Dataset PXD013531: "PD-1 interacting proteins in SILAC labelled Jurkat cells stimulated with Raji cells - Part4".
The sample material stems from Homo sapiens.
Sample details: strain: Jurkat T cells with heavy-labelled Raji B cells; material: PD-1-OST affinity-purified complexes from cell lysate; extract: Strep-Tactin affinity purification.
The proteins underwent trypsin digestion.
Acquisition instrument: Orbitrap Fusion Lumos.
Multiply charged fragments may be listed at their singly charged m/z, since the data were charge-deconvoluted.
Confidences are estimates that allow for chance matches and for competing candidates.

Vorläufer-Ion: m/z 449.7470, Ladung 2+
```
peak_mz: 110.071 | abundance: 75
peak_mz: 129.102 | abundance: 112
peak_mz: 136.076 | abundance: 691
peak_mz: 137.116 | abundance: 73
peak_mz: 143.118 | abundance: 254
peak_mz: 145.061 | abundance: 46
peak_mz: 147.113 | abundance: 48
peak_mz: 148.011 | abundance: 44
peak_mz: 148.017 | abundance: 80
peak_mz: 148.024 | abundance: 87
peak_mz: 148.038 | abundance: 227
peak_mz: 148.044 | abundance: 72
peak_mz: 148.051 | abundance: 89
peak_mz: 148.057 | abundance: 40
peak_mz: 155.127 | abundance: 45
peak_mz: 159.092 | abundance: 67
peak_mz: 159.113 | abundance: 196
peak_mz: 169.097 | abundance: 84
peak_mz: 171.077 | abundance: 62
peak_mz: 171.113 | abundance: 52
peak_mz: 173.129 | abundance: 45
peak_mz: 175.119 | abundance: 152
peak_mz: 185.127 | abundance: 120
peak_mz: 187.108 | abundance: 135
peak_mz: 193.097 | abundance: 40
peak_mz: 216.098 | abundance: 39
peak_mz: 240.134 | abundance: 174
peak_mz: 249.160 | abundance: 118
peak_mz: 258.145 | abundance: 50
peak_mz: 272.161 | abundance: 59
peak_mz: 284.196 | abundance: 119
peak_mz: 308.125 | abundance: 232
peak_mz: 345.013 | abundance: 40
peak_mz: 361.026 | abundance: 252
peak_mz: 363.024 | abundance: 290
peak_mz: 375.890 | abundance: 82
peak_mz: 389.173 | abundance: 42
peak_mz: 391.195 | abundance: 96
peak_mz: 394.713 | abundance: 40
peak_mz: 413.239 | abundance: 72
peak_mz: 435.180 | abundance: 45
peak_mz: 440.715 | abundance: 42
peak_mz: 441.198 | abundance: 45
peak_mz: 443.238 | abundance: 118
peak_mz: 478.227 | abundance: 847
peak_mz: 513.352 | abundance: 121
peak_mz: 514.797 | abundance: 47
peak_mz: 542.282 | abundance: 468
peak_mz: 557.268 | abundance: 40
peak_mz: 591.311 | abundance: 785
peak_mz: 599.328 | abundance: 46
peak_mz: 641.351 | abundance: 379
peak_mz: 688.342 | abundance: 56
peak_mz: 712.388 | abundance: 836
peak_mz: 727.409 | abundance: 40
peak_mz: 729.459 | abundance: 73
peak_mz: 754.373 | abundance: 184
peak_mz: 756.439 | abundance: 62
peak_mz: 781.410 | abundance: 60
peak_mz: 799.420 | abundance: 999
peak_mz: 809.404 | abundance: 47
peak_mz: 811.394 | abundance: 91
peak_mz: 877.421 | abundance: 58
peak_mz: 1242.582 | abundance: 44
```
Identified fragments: [(799.42, "y7"), (712.39, "y6"), (542.28, "y4"), (641.35, "y5"), (159.11, "a2"), (240.13, "b3-H2O"), (187.11, "b2"), (185.13, "y1"), (284.20, "y2"), (169.10, "b2-H2O"), (413.24, "y3"), (781.41, "y7-H2O"), (258.15, "b3")]
Best match: VSAVEEVR[+10.0083], 99%
Molecular formula: C31[13C]6H65N7[15N]4O14 | Monoisotopic mass: 897.4795 Da | Error: -0.1 ppm | Matched intensity: 36% | Backbone bonds with an ion: 7 of 7 | From protein: ADP-ribosylation factor-binding protein GGA2 (GGA2, Q9UJY4) | Protein positions: 232-239